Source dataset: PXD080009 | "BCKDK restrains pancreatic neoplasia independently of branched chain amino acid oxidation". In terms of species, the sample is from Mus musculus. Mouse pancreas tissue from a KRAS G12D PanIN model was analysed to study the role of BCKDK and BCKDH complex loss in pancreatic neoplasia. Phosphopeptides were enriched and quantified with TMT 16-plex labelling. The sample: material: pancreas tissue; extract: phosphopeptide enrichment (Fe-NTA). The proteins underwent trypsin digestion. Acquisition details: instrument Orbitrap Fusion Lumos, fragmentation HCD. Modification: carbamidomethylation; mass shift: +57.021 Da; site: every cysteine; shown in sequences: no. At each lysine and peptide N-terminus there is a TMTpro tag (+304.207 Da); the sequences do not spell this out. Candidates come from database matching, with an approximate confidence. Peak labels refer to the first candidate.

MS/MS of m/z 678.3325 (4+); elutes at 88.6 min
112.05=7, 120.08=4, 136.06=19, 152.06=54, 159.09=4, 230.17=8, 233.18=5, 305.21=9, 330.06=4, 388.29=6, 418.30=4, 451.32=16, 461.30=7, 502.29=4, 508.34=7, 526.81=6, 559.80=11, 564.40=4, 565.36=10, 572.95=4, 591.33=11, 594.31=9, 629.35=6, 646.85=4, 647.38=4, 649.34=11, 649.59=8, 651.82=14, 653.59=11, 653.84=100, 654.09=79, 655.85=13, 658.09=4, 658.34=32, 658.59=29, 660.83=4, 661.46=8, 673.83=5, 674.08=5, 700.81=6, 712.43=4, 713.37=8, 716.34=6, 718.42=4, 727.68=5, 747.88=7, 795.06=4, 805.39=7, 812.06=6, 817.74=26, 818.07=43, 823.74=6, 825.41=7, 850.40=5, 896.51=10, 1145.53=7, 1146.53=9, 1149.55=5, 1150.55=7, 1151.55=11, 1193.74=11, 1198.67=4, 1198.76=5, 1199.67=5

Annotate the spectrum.
451.32 → y1
508.34 → y2
565.36 → y3
712.43 → y4
896.51 → y6
526.81 → y7++
591.33 → y8++
655.85 → y9++
713.37 → y10++
461.30 → b2
647.38 → b3
718.42 → b4
502.29 → b6++
559.80 → b7++
700.81 → b9++
646.85 → y9-H2O++
747.88 → y11-H3PO4++
805.39 → y12-H3PO4++
594.31 → b8-H3PO4++
651.82 → b9-H3PO4++
716.34 → b10-H3PO4++
653.84 → prec-H3PO4++++
673.83 → prec-H2O++++
674.08 → prec-NH3++++
120.08 → imm. F
159.09 → imm. W
305.21 → cleaved tag
654.09 → prec-H3PO4++++ isotope

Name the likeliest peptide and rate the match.
GVWAERDS[Phospho]DEERPSFGGK (prob. 99%)

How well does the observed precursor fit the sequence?
Since the calculated m/z is 678.3334, the error works out to -1.3 ppm.

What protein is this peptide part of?
Tuftelin-interacting protein 11 (Tfip11, Q9ERA6), residues 53 to 70.

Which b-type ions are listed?
b2, b3, b4, b6, b7 and b9.

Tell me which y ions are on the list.
y1, y2, y3, y4, y6, y7, y8, y9 and y10.